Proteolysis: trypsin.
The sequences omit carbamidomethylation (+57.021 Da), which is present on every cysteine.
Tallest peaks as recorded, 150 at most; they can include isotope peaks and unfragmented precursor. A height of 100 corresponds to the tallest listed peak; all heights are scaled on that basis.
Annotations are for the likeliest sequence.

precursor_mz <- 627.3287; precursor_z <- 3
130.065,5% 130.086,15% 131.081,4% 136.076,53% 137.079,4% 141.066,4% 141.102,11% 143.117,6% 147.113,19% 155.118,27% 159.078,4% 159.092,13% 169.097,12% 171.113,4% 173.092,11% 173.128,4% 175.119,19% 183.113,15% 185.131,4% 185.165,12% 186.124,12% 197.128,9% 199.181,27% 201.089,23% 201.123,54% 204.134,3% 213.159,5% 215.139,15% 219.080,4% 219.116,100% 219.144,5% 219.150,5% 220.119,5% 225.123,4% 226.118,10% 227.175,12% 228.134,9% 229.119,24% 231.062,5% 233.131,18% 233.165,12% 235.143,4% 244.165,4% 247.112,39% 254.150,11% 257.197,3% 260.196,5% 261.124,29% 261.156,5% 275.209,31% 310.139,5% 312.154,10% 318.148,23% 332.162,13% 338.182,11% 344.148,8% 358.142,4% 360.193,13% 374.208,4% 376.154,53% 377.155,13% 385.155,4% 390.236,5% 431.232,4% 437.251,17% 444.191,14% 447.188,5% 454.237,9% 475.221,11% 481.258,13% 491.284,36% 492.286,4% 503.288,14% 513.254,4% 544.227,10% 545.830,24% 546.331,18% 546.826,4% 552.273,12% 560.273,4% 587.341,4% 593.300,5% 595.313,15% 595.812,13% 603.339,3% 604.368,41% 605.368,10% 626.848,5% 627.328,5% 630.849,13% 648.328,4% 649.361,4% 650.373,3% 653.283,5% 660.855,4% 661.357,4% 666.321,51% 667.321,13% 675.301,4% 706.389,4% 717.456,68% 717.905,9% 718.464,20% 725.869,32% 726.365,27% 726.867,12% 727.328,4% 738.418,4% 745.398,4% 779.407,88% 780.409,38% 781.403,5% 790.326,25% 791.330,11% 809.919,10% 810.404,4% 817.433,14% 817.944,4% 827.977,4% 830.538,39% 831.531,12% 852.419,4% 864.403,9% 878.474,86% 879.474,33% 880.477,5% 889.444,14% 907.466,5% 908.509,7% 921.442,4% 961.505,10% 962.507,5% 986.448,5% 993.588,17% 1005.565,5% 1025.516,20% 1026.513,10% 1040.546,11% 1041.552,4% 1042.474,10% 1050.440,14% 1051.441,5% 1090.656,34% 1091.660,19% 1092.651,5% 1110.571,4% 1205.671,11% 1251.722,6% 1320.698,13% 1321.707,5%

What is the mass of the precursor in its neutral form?
The value is 1878.964 Da, the product of (m/z − 1.00728) and 3.

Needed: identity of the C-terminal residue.
It is lysine (K).

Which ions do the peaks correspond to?
y1-NH3 130.086, imm Y 136.076, imm Y 13C 137.079, y1 147.113, y2-H2O 257.197, y2 275.209, int(LDD) 344.148, int(PYI) 374.208, y3 390.236, b4 447.188, y4 491.284, y4 13C 492.286, y9++ 545.830, y9++ 13C 546.331, b5 560.273, y5-NH3 587.341, y10++ 603.339, y5 604.368, y5 13C 605.368, precursor+++ 627.328, y11++ 660.855, y11++ 13C 661.357, b6 675.301, y6 717.456, y6 13C 718.464, b7 790.326, b7 13C 791.330, y7 830.538, b9-CH4SO 986.448, y8 993.588, b9 1050.440, b9 13C 1051.441, y9 1090.656, y9 13C 1091.660, y10 1205.671, y11 1320.698, y11 13C 1321.707

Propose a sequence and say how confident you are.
{"M(+15.99)EAVLDDPYILITDKK": "strong, 95%"}

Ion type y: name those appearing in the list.
y1, y2, y3, y4, y5, y6, y7, y8, y9, y10 and y11.

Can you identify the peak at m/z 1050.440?
The peak at m/z 1050.440 comes from b9, that is, the first 9 residues (MEAVLDDPY), charge 1+.

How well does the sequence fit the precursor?
Error -0.3 ppm vs. calculated m/z 627.3289.